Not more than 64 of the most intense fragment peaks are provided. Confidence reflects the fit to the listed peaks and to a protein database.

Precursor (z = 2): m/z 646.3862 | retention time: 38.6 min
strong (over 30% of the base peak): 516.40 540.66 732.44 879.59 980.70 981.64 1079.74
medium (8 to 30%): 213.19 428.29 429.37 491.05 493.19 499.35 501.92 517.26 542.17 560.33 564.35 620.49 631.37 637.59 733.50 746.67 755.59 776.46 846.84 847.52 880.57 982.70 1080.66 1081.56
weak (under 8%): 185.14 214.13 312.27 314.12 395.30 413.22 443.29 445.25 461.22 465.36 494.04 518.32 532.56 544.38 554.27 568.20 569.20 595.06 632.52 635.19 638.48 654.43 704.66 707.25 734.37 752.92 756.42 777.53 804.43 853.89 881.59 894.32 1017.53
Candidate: LVVTFTDAGLKK (almost certain)
Chemical formula: C60H102N14O17
Precursor error: +2.4 ppm
Bonds covered: 8 of 11
Neutral mass: 1290.758 Da
Peak labels: 185.14 (a2), 213.19 (b2), 312.27 (b3), 395.30 (b4-H2O), 413.22 (b4), 428.29 (y4-NH3), 445.25 (y4), 491.05 (y9++), 499.35 (y5-NH3), 516.40 (y5), 540.66 (y10++), 560.33 (b5), 631.37 (y6), 632.52 (y6 13C), 637.59 (precursor-H2O++), 732.44 (y7), 733.50 (y7 13C), 776.46 (b7), 777.53 (b7 13C), 847.52 (b8), 879.59 (y8), 880.57 (y8 13C), 980.70 (y9), 1017.53 (b10), 1079.74 (y10), 1080.66 (y10 13C)

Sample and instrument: The origin of the sample is Cutibacterium granulosum DSM 20700. Protein digestion was performed with trypsin. The peptide ions were fragmented by CID; the mass spectrometer was Orbitrap Fusion Lumos. Fragment tolerance: 0.5 m/z.